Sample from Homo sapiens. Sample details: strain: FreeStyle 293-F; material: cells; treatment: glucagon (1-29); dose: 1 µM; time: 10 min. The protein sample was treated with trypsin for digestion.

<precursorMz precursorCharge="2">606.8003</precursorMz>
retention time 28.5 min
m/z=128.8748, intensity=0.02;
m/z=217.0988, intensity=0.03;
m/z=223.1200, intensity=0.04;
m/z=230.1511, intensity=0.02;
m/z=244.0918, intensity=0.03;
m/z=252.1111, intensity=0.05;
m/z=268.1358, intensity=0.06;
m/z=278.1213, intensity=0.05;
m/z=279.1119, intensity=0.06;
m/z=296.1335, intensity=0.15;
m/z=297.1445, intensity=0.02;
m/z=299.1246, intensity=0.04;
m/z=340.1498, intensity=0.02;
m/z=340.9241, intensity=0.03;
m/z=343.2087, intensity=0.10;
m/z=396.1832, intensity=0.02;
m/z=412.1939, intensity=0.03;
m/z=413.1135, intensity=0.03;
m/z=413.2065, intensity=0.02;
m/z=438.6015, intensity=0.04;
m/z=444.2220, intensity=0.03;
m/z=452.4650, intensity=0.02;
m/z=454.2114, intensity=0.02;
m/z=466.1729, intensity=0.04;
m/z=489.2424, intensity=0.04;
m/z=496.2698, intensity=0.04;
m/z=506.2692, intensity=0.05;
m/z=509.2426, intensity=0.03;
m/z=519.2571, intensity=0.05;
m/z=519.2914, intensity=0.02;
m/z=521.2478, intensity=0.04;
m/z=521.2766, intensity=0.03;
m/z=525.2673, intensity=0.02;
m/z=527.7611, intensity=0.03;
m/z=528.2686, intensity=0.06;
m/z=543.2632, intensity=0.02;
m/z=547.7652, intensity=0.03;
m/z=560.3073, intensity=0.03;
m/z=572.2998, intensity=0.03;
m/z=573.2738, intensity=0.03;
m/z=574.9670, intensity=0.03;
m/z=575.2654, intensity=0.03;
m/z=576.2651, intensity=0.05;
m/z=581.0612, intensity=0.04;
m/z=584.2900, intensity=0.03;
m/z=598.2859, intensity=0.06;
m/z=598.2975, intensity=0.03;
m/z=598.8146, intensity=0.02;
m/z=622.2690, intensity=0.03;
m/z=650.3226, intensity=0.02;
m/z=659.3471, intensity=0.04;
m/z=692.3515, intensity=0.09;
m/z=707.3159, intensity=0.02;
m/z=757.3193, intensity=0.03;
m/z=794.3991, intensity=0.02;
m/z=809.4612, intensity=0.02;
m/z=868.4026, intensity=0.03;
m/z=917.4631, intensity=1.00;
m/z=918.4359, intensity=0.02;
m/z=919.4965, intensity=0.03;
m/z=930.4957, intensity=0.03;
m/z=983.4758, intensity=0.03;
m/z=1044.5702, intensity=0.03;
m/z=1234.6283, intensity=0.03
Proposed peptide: (+57.02)-THPQWYPAR [fairly high, 85%]
Formula: C56H77N17O14
Calculated mass: 1211.5836 Da
Error: +2.0 ppm
Explained intensity: 54%
Bond coverage: 5 of 8
Protein match: Very-long-chain enoyl-CoA reductase (TECR, Q9NZ01)
Location: 39-47
Species: Homo sapiens
Neutral mass: 1211.586 Da
Order not shown by the fragments: P3-Q4, P7-R9
Explained peaks: a2 268.1358 | b2-H2O 278.1213 | b2 296.1335 | y3 343.2087 | int PQW 412.1939 | y4-NH3 489.2424 | y4 506.2692 | y8-NH3^2 519.2571 | b4 521.2478 | y8^2 527.7611 | prec-NH3^2 598.2859 | y5 692.3515 | b5 707.3159 | y7 917.4631